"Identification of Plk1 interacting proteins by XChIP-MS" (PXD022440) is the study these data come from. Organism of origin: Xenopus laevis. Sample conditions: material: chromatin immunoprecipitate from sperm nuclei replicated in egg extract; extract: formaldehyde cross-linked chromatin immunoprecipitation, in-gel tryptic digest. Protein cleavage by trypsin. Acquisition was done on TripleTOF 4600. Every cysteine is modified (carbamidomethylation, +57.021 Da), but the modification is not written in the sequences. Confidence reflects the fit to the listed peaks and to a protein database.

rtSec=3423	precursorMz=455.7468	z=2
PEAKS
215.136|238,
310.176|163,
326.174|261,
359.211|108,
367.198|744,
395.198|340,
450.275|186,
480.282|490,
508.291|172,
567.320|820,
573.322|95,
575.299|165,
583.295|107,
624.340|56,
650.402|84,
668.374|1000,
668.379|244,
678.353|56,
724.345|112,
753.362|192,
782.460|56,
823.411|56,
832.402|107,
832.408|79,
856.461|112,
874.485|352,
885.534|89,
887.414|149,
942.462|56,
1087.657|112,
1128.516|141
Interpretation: ELTSLGYK
P(correct): 99%
Modified residues: none
Molecular formula: C41H67N9O14
Monoisotopic mass: 909.4807 Da
Precursor error: -1.9 ppm
Intensity explained: 39%
Measured neutral mass: 909.479 Da
Assigned peaks: y2 (310.176) | y3 (367.198) | y4 (480.282) | y5 (567.320) | b3-18 (326.174) | a2 (215.136)